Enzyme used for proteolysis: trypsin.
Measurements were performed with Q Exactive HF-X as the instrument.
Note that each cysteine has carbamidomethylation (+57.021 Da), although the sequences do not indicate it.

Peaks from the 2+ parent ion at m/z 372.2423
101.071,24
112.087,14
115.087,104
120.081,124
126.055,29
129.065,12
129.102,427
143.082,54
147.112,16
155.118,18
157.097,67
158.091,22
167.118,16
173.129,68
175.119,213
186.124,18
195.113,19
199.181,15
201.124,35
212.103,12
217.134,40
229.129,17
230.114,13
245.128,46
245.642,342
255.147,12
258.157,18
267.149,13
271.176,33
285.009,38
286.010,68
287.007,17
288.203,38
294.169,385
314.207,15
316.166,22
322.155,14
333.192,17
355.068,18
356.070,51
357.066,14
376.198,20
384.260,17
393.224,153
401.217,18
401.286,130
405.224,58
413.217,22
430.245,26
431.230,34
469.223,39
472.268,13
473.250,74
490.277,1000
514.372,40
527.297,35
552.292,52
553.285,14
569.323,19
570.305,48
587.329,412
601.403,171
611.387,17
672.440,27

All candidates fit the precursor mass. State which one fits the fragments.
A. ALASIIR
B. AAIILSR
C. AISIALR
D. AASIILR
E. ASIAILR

Candidate D. Compare the matched b and y ions: 4 for A, 4 for B, 3 for C, 8 for D and 4 for E.

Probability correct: 99%
Fragment assignments: Imm-R-NH3 112.087 | a2 115.087 | b2 143.082 | y1-NH3 158.091 | y1 175.119 | b3-H2O 212.103 | b3 230.114 | y2-NH3 271.176 | y2 288.203 | y3-NH3 384.260 | y3 401.286 | y4 514.372 | y5 601.403 | y6 672.440